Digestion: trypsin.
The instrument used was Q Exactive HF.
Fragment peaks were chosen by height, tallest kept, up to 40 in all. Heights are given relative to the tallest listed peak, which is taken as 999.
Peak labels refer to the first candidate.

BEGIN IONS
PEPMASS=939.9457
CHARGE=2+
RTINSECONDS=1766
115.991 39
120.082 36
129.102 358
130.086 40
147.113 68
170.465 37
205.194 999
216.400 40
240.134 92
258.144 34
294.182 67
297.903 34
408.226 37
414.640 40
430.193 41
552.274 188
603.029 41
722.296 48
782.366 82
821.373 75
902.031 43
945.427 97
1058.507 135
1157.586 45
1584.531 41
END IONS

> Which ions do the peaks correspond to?
- y1 +K, 147.113
- y2 +F, 294.182
- y3 +N, 408.226
- y5 +GS, 552.274
- y7 +TE, 782.366
- y8 +Y, 945.427
- y9 +I, 1058.507
- y10 +V, 1157.586
- b2 +KE, 258.144
- b4 +GD, 430.193
- b6 +EY, 722.296
- b7 +V, 821.373
- y1-H2O, 129.102
- y1-NH3, 130.086
- b2-H2O, 240.134
- Imm-F, 120.082

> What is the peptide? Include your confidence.
KEGDEYVIYTEGSNFK
Match confidence: almost certain, 99%

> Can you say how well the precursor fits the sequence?
The theoretical value, m/z 939.9414, yields a relative error of +4.5 ppm.

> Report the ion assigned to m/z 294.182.
Ion: y2. m/z: 294.182. Corresponds to the last 2 residues (FK), charge 1+.

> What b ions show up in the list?
b2, b4, b6 and b7.